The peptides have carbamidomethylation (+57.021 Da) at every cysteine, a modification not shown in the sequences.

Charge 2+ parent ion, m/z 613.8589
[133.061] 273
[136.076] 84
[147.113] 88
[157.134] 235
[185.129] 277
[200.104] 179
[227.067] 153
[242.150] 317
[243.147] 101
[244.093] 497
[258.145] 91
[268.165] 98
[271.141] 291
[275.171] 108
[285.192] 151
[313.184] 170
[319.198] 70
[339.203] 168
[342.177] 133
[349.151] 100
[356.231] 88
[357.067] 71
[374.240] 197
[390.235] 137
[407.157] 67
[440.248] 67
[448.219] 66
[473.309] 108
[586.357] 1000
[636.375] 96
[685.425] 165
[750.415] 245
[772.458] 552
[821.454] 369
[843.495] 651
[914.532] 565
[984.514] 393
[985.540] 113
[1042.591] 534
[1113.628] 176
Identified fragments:
ion	m/z
y1 +K	147.113
y3 +AT	319.198
y4 +A	390.235
y6 +PV	586.357
y7 +V	685.425
y8 +S	772.458
y9 +A	843.495
y10 +A	914.532
y12 +GA	1042.591
y13 +A	1113.628
b2 +IA	185.129
b3 +G	242.150
b4 +A	313.184
a2	157.134
a4	285.192
internal AGA	200.104
internal ASV	258.145
internal PVA	268.165
internal AGAA	271.141
internal PVAA	339.203
Sequence: IAGAAASVPVAATK (confidence 0.99)
PTMs: none; Elemental formula: C54H95N15O17; Calculated mass: 1225.7030 Da; Intensity explained: 64%; Bonds covered: 11 of 13; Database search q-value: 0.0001; Taxon: Trichoplusia ni; Residues the ladder does not order: P9-V10, A12-T13

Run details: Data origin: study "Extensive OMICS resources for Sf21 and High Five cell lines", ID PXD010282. The study covers Spodoptera frugiperda and Trichoplusia ni. Sample details: strain: High Five; material: cells; extract: tryptic peptides, high pH reversed-phase prefractionated; method: MaxQuant Andromeda peak list, HCD FTMS. Digestion was done with trypsin. Peaks come from MaxQuant's processed lists, in which most multiply charged fragments are given as 1+.